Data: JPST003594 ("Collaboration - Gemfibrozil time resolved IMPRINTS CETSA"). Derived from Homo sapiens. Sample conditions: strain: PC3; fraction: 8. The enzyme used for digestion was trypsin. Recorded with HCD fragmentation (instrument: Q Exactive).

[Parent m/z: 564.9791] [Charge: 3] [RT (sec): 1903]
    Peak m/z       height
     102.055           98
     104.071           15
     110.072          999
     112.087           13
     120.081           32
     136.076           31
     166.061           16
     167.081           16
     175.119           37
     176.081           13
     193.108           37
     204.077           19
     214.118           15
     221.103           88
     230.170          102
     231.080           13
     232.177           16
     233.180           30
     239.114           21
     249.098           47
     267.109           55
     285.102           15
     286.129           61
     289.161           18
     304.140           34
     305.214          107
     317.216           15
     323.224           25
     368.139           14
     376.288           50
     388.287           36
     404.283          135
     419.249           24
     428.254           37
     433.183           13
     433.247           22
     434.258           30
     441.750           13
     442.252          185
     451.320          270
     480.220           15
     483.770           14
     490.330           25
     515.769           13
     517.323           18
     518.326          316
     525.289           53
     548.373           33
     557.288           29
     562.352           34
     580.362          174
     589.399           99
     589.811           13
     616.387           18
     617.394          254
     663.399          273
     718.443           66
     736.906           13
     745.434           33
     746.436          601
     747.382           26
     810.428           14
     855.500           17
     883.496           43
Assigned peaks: 451.32 (y_1); 580.36 (y_2); 663.40 (y_3); 810.43 (y_4); 404.28 (b_1); 518.33 (b_2); 617.39 (b_3); 746.44 (b_4); 883.50 (b_5); 442.25 (b_5^2); 515.77 (b_6^2); 557.29 (b_7^2); 562.35 (y_2-H2O); 433.25 (b_5-H2O^2); 376.29 (a_1); 490.33 (a_2); 589.40 (a_3); 718.44 (a_4); 855.50 (a_5); 214.12 (int. NV); 231.08 (int. M[+15.9949]T[-18.0106]); 239.11 (int. EH-CO); 249.10 (int. EH-H2O); 267.11 (int. EH); 285.10 (int. HM[+15.9949]); 368.14 (int. HM[+15.9949]T[-18.0106]); 480.22 (int. NVEH); 102.06 (imm E); 110.07 (imm H); 305.21 (whole tag)
Putative peptide: [+304.2071]-VNVEHM[+15.9949]T[-18.0106]EK[+304.2071]
Certainty: 0.90
Mods: a TMTpro tag on the N-terminus, oxidation on M6, dehydration on T7 and a TMTpro tag on K9
Calculated mass: 1691.9162 Da
Precursor mass error: -0.4 ppm
Intensity explained: 80%
Protein: ATP-dependent 6-phosphofructokinase, liver type (PFKL, P17858)